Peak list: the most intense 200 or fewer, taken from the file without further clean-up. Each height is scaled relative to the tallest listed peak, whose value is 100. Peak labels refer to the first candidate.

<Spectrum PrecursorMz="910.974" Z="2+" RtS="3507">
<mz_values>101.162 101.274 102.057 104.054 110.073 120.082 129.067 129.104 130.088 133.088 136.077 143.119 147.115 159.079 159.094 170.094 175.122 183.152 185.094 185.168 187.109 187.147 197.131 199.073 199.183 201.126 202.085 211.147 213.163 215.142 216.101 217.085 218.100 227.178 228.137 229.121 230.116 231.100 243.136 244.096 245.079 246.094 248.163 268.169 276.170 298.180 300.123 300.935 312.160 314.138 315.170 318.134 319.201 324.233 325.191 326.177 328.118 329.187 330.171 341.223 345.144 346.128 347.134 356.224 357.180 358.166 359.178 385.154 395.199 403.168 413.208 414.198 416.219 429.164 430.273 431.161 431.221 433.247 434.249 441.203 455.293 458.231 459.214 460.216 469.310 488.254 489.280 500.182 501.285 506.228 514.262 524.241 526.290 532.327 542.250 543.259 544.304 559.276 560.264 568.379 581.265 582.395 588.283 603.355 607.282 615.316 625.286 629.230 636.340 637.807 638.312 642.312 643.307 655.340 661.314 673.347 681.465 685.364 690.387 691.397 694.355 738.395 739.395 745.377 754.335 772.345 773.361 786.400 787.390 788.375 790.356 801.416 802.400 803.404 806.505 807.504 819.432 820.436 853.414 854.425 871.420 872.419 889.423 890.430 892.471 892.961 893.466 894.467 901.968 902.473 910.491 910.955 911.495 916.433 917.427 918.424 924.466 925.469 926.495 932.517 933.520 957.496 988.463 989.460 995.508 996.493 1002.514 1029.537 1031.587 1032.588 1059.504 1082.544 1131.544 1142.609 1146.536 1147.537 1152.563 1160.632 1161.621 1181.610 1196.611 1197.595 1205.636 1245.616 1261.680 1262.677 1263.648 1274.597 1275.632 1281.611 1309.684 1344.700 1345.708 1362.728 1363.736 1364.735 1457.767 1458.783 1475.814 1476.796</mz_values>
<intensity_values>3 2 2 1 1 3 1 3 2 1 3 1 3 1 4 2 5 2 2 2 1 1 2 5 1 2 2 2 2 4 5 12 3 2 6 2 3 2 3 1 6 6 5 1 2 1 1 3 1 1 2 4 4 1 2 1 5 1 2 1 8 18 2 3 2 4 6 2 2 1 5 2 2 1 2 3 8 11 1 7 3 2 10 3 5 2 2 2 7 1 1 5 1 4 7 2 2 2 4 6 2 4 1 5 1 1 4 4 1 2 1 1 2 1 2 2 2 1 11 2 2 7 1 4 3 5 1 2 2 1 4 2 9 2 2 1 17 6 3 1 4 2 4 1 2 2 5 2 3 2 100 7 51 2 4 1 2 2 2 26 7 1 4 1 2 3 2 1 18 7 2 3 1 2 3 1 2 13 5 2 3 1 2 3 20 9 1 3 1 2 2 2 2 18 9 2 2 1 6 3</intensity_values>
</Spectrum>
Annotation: 147.115 is y1+ +K, 248.163 is y2+ +T, 319.201 is y3+ +A, 433.247 is y4+ +N, 603.355 is y6+ +AV, 690.387 is y7+ +S, 819.432 is y8+ +E, 932.517 is y9+ +I, 1031.587 is y10+ +V, 1160.632 is y11+ +E, 1261.680 is y12+ +T, 1362.728 is y13+ +T, 1475.814 is y14+ +L, 217.085 is b2+ +TN[+0.9840], 346.128 is b3+ +E, 459.214 is b4+ +L, 560.264 is b5+ +T, 661.314 is b6+ +T, 790.356 is b7+ +E, 889.423 is b8+ +V, 1002.514 is b9+ +I, 129.104 is y1-H2O+, 130.088 is y1-NH3+, 416.219 is y4-NH3+, 801.416 is y8-H2O+, 802.400 is y8-NH3+, 199.073 is b2-H2O+, 328.118 is b3-H2O+, 441.203 is b4-H2O+, 542.250 is b5-H2O+, 643.307 is b6-H2O+, 772.345 is b7-H2O+, 871.420 is b8-H2O+, 318.134 is a3+, 431.221 is a4+, 901.968 is precursor-H2O++, 159.079 is internal SA, 185.168 is internal VI-CO, 187.147 is internal LT-CO, 197.131 is internal LT-H2O, 201.126 is internal EV-CO, 213.163 is internal VI, 215.142 is internal LT, 229.121 is internal EV, 231.100 is internal TE, 243.136 is internal EL, 245.079 is internal N[+0.9840]E, 312.160 is internal TEV-H2O, 330.171 is internal TEV, 358.166 is internal N[+0.9840]EL, 102.057 is E immonium, 347.134 is b3+ isotope, 434.249 is y4+ isotope, 460.216 is b4+ isotope, 803.404 is y8-NH3+ isotope, 820.436 is y8+ isotope, 872.419 is b8-H2O+ isotope, 890.430 is b8+ isotope, 902.473 is precursor-H2O++ isotope, 933.520 is y9+ isotope, 1032.588 is y10+ isotope, 1262.677 is y12+ isotope, 1363.736 is y13+ isotope, 1364.735 is y13+ 2nd isotope
Sequences that fit:
- TN[+0.9840]ELTTEVIESAVNATK	secure, 98%
Monoisotopic mass: 1819.9051 Da | Intensity explained: 43% | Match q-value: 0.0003 | From protein: phosphoenolpyruvate--glycerone phosphotransferase (dhaL, A0AAW9K7H3) | Species: Carnobacterium maltaromaticum | Measured neutral mass: 1819.933 Da

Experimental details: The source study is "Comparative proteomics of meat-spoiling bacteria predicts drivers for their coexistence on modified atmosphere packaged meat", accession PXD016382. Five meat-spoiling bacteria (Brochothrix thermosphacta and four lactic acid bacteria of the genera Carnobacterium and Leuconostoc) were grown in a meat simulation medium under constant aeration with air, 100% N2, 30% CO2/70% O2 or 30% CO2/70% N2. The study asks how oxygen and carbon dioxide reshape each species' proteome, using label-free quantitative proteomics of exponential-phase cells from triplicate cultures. Recorded for this sample: material: bacterial cells; medium: meat simulation medium; time: exponential growth phase. For digestion, trypsin was used. Fragment spectra were generated by HCD and measured on Q Exactive HF-X.